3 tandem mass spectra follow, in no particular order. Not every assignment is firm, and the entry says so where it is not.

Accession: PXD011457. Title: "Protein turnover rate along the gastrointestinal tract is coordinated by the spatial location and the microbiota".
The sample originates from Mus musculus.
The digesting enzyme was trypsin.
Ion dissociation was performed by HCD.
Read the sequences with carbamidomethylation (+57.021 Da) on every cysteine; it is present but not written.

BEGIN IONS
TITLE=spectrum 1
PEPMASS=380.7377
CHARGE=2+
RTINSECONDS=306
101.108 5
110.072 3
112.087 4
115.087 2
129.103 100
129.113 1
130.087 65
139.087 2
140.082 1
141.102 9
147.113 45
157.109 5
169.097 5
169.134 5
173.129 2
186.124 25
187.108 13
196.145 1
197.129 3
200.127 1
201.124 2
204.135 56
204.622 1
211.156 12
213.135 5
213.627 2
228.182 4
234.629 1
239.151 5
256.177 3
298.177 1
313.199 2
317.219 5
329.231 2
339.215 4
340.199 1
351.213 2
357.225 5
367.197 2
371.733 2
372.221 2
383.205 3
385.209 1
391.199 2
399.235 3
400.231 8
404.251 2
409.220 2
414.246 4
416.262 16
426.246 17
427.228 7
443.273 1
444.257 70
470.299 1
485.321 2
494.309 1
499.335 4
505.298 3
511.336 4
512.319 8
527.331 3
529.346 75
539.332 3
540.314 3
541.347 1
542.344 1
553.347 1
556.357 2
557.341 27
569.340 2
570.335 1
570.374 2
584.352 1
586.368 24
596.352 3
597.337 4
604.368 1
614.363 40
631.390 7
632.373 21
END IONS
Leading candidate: RVTSLGK
Confidence: 99%
Chemical formula: C32H61N11O10; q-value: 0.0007
What each peak is: 147.113: y1 +K; 204.135: y2 +G; 317.219: y3 +L; 404.251: y4 +S; 505.298: y5 +T; 604.368: y6 +V; 256.177: b2 +RV; 357.225: b3 +T; 444.257: b4 +S; 557.341: b5 +L; 614.363: b6 +G; 129.103: y1-H2O; 130.087: y1-NH3; 186.124: y2-H2O; 187.108: y2-NH3; 239.151: b2-NH3; 339.215: b3-H2O; 340.199: b3-NH3; 426.246: b4-H2O; 427.228: b4-NH3; 213.627: b4-H2O 2+; 539.332: b5-H2O; 540.314: b5-NH3; 596.352: b6-H2O; 597.337: b6-NH3; 129.113: a1; 228.182: a2; 329.231: a3; 416.262: a4; 529.346: a5; 586.368: a6; 371.733: prec-H2O 2+; 372.221: prec-NH3 2+; 173.129: internal-VT-CO; 201.124: internal-VT; 101.108: imm K; 112.087: imm R-NH3

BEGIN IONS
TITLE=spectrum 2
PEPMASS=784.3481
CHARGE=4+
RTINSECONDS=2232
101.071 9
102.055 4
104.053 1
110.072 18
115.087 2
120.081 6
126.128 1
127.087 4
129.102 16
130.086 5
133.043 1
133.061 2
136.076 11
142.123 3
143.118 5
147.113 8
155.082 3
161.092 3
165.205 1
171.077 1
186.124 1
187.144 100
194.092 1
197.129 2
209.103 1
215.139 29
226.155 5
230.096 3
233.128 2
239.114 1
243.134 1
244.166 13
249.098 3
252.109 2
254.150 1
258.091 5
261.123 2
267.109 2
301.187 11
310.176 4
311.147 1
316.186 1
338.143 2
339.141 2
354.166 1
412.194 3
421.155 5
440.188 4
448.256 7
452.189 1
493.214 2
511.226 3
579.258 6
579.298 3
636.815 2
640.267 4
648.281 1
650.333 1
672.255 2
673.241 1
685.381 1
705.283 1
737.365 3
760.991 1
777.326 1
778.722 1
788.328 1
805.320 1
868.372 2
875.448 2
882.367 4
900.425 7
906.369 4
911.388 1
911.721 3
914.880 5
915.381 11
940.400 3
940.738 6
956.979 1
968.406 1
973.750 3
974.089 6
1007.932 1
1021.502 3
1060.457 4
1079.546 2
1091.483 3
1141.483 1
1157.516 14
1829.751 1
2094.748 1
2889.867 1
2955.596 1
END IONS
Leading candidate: TLTSGGHAEHEGKPYCN[+0.9840]HPCYSAMFGPK
Confidence: 60%
Also possible: TLTSGGHAEHEGKPYCNHPCYSAMFGPK via the M+1 peak - 15%
Either deamidation, or the instrument picked a heavier isotope.
What each peak is for the first candidate: 147.113: y1 +K; 244.166: y2 +P; 301.187: y3 +G; 448.256: y4 +F; 579.298: y5 +M; 650.333: y6 +A; 737.365: y7 +S; 900.425: y8 +Y; 1060.457: y9 +C; 1157.516: y10 +P; 579.258: y10 2+; 1829.751: y15; 915.381: y15 2+; 1007.932: y17 2+ +GK; 760.991: y19 3+ +HE; 911.388: y24 3+; 940.400: y25 3+ +S; 974.089: y26 3+ +T; 215.139: b2 +TL; 316.186: b3 +T; 129.102: y1-H2O; 130.086: y1-NH3; 226.155: y2-H2O; 906.369: y15-H2O 2+; 197.129: b2-H2O; 187.144: a2; 127.087: internal-GP-CO; 155.082: internal-GP; 186.124: internal-GK; 209.103: internal-HA; 230.096: internal-PC-CO; 233.128: internal-PY-CO; 239.114: internal-EH-CO; 249.098: internal-EH-H2O; 252.109: internal-GGH; 258.091: internal-PC; 261.123: internal-PY; 267.109: internal-EH; 338.143: internal-HAE; 339.141: internal-SGGH; 421.155: internal-PYC; 673.241: internal-PYCN[+0.9840]H; 102.055: imm E; 104.053: imm M; 110.072: imm H; 120.081: imm F; 133.043: imm C(cam); 136.076: imm Y; 911.721: y24 3+ isotope; 940.738: y25 3+ isotope

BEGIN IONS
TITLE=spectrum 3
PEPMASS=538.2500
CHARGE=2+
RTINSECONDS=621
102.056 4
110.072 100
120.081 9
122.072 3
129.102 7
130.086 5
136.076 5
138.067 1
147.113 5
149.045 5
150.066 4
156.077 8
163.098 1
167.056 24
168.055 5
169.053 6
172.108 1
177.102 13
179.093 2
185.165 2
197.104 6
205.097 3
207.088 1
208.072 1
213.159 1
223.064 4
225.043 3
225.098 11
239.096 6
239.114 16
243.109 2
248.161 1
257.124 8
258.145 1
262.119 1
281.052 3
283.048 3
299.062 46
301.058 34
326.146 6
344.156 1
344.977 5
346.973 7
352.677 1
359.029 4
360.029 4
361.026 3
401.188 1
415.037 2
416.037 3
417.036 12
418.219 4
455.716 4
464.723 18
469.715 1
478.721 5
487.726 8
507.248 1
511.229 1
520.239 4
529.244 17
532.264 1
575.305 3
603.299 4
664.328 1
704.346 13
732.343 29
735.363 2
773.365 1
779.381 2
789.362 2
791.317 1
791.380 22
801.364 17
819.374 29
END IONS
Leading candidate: GFGRGGAESHT
Confidence: 99%
Chemical formula: C44H66N16O16; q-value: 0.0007
What each peak is: 257.124: y2 +HT; 344.156: y3 +S; 205.097: b2 +GF; 262.119: b3 +G; 418.219: b4 +R; 532.264: b6 +GG; 603.299: b7 +A; 732.343: b8 +E; 819.374: b9 +S; 478.721: b10 2+ +H; 102.056: y1-H2O; 239.114: y2-H2O; 326.146: y3-H2O; 801.364: b9-H2O; 469.715: b10-H2O 2+; 177.102: a2; 575.305: a7; 704.346: a8; 791.380: a9; 529.244: prec-H2O 2+; 197.104: internal-SH-CO; 207.088: internal-SH-H2O; 225.098: internal-SH; 110.072: imm H; 120.081: imm F